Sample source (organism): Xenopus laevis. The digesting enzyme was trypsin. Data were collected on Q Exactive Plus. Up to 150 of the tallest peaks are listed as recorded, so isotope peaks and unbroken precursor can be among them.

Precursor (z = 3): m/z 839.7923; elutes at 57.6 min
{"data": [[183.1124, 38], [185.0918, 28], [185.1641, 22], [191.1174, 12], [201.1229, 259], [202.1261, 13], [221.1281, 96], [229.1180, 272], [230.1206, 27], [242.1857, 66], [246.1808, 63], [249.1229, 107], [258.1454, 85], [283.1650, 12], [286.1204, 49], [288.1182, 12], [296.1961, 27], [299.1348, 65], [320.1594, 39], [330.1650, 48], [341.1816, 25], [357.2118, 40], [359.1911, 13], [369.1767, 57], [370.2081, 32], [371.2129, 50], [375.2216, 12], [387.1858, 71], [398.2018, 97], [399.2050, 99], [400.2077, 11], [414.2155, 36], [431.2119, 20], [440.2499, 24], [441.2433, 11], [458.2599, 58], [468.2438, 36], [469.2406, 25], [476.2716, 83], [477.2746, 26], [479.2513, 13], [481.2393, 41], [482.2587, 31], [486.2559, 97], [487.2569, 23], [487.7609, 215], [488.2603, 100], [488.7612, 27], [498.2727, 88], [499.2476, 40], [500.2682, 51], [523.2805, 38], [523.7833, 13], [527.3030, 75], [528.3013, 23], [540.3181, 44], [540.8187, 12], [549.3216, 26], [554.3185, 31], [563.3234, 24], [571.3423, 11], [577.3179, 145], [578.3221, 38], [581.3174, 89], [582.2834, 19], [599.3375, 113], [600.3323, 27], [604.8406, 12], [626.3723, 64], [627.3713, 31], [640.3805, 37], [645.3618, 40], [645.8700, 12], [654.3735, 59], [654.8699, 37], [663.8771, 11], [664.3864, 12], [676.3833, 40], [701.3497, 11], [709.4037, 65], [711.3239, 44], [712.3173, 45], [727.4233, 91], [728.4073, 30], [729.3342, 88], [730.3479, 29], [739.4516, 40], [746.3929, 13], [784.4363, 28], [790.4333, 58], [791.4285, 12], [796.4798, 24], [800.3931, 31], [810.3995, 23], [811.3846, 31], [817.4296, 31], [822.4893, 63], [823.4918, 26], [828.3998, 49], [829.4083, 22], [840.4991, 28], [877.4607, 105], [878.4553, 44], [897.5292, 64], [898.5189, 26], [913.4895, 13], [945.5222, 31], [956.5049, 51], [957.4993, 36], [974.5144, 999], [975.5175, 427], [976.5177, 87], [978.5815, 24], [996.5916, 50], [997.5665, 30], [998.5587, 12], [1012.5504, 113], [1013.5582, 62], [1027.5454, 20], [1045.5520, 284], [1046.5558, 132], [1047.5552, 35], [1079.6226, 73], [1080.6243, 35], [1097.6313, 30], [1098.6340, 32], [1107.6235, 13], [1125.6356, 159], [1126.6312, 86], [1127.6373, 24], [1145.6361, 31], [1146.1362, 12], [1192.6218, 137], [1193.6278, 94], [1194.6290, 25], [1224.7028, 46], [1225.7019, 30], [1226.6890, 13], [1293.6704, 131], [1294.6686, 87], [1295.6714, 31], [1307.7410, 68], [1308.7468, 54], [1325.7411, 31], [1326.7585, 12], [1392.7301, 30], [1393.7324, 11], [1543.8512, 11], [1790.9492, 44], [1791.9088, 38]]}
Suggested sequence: VETGVLKPGMIVTFAPSNVTTEVK [very high]
Calculated mass: 2516.3560 Da
Bonds covered: 19 of 23
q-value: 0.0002
Stretches of unproven order: V1-E2, P8-M10, V23-K24
Peak annotations: y2 (246.1808); y3 (375.2216); y4 (476.2716); y5 (577.3179); y6 (676.3833); y7 (790.4333); y8 (877.4607); y9 (974.5144); y9^2 (487.7609); y10 (1045.5520); y10^2 (523.2805); y11 (1192.6218); y12 (1293.6704); y13 (1392.7301); y17 (1790.9492); b2 (229.1180); b3 (330.1650); b4 (387.1858); b5 (486.2559); b6 (599.3375); b10 (1012.5504); b11 (1125.6356); b11^2 (563.3234); b12 (1224.7028); b13 (1325.7411); b15 (1543.8512); y3-H2O (357.2118); y4-H2O (458.2599); y9-H2O (956.5049); y9-NH3^2 (479.2513); y10-H2O (1027.5454); b4-H2O (369.1767); b5-H2O (468.2438); b11-H2O (1107.6235); b11-H2O^2 (554.3185); b13-H2O (1307.7410); b13-H2O^2 (654.3735); b14-NH3^2 (728.4073); a2 (201.1229); a4 (359.1911); a6 (571.3423); a11 (1097.6313); PS internal (185.0918); TF-CO internal (221.1281); LK internal (242.1857); TF internal (249.1229); TGV internal (258.1454); PGM internal (286.1204); ETG internal (288.1182); PSN internal (299.1348); TFA internal (320.1594); PSNV internal (398.2018); PGMI internal (399.2050); KPGM internal (414.2155); VTTE internal (431.2119); PGMIV internal (498.2727); PSNVT internal (499.2476); a2+i (202.1261); b2+i (230.1206); PGMI internal+i (400.2077); y4+i (477.2746); b5+i (487.2569); y9^2+i (488.2603); y9^2+2i (488.7612); y10^2+i (523.7833); y5+i (578.3221); b13-H2O^2+i (654.8699); y9+i (975.5175); y9+2i (976.5177); b10+i (1013.5582); y10+i (1046.5558); y10+2i (1047.5552); a11+i (1098.6340); b11+i (1126.6312); b11+2i (1127.6373); y11+i (1193.6278); y11+2i (1194.6290); b12+i (1225.7019); y12+i (1294.6686); y12+2i (1295.6714); b13-H2O+i (1308.7468); y13+i (1393.7324)